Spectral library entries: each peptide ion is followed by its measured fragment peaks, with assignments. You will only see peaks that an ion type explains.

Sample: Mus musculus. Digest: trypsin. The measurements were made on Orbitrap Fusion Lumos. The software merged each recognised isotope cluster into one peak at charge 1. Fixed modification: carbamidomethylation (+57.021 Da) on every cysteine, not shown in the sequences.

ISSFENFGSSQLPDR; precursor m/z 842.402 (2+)
120.081 (3) = imm. F
175.118 (9) = y1
183.113 (2) = b2-H2O
201.122 (4) = b2
207.112 (2) = internal-SF-CO
235.107 (3) = internal-SF
270.144 (8) = b3-H2O
387.199 (50) = y3
391.160 (2) = internal-FEN
451.183 (4) = internal-SSFE
478.190 (2) = internal-SFEN
500.282 (12) = y4
628.340 (6) = y5
661.280 (3) = b6-NH3
678.310 (2) = b6
715.374 (9) = y6
802.406 (9) = y7
825.376 (10) = b7
859.425 (75) = y8
1006.493 (44) = y9
1103.511 (8) = y10-NH3
1120.535 (49) = y10
1184.520 (3) = b11
1249.578 (38) = y11
1396.638 (4) = y12
1483.686 (10) = y13
1570.709 (6) = y14
1683.798 (100) = parent
Confidence: 99%